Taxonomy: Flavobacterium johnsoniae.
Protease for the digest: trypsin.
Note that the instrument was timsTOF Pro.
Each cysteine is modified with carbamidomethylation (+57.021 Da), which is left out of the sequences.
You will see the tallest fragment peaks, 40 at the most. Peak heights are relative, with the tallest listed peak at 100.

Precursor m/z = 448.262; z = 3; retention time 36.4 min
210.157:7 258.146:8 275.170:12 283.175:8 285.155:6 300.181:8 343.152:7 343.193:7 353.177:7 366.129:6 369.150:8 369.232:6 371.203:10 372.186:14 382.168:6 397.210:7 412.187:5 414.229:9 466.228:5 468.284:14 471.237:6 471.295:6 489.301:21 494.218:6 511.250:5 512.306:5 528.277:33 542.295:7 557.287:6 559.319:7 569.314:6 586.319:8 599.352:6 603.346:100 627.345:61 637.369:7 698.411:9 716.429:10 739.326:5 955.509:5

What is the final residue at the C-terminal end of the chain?
Lysine, i.e. K.

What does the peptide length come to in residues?
It has 13 residues.

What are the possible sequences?
  VKDANVINTIAGK | almost certain

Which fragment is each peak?
210.157: b2-H2O | 258.146: y3-NH3 | 275.170: y3 | 285.155: int. ANV | 343.193: b3 | 397.210: b4-NH3 | 414.229: b4 | 471.295: y5-H2O | 489.301: y5 | 511.250: b5-NH3 | 528.277: b5 | 586.319: y6-NH3 | 599.352: a6 | 603.346: y6 | 627.345: b6 | 698.411: y7-H2O | 716.429: y7 | 955.509: b9

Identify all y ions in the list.
y3, y5, y6 and y7.

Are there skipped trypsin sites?
Yes, 1: after K2.

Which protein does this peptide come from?
SusC/RagA family TonB-linked outer membrane protein (BKM63_21970, A0A1J7BLH6), residues 132 to 144; the same sequence is also encoded elsewhere (other genes: 1).

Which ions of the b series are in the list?
b3, b4, b5, b6 and b9.